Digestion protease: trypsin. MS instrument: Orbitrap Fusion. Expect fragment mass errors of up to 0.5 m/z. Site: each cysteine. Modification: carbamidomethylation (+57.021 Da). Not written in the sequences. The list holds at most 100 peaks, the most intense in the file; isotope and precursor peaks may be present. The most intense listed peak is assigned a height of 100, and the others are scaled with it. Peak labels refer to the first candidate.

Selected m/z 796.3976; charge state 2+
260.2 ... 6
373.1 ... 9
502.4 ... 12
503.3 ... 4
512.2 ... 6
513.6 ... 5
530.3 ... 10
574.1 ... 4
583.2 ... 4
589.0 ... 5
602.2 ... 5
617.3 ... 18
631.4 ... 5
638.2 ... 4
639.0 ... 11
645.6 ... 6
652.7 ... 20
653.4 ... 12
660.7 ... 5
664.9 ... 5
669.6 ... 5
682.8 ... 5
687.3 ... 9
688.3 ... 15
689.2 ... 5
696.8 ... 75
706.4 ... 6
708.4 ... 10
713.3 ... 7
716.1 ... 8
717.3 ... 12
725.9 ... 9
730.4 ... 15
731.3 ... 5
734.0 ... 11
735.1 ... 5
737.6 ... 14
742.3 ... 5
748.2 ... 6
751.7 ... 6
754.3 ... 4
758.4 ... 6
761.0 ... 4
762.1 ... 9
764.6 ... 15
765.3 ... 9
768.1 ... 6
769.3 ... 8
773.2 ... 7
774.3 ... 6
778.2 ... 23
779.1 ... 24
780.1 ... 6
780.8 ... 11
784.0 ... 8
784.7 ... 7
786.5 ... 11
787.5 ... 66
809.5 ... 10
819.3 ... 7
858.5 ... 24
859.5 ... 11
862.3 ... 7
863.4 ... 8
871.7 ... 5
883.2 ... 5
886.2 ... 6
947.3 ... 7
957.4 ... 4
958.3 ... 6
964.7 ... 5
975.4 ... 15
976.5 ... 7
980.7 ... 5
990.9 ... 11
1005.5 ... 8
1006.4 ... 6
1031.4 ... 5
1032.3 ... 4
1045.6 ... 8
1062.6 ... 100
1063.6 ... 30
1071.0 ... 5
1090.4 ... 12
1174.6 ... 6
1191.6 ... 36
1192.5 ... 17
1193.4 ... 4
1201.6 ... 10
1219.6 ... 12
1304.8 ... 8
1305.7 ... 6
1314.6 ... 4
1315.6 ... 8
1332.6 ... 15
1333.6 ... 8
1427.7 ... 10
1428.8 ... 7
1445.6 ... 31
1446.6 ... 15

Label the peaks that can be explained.
260.2 is y2+; 502.4 is y4+; 617.3 is y5+; 730.4 is y6+; 858.5 is y7+; 1005.5 is y8+; 1062.6 is y9+; 1191.6 is y10+; 1304.8 is y11+; 717.3 is y12++; 530.3 is b5+; 862.3 is b8+; 975.4 is b9+; 1090.4 is b10+; 1332.6 is b12+; 1445.6 is b13+; 713.3 is y6-NH3+; 1045.6 is y9-NH3+; 1174.6 is y10-NH3+; 512.2 is b5-H2O+; 957.4 is b9-H2O+; 1314.6 is b12-H2O+; 1315.6 is b12-NH3+; 1427.7 is b13-H2O+; 373.1 is a4+ or y3+; 787.5 is p-H2O++; 731.3 is y6+ iso1; 859.5 is y7+ iso1; 976.5 is b9+ iso1; 1006.4 is y8+ iso1; 1063.6 is y9+ iso1; 1192.5 is y10+ iso1; 1305.7 is y11+ iso1; 1333.6 is b12+ iso1; 1446.6 is b13+ iso1

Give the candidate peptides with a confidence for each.
GTELEGM(ox)QLDELLK
Assignment confidence: 99%

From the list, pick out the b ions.
b5, b8, b9, b10, b12 and b13.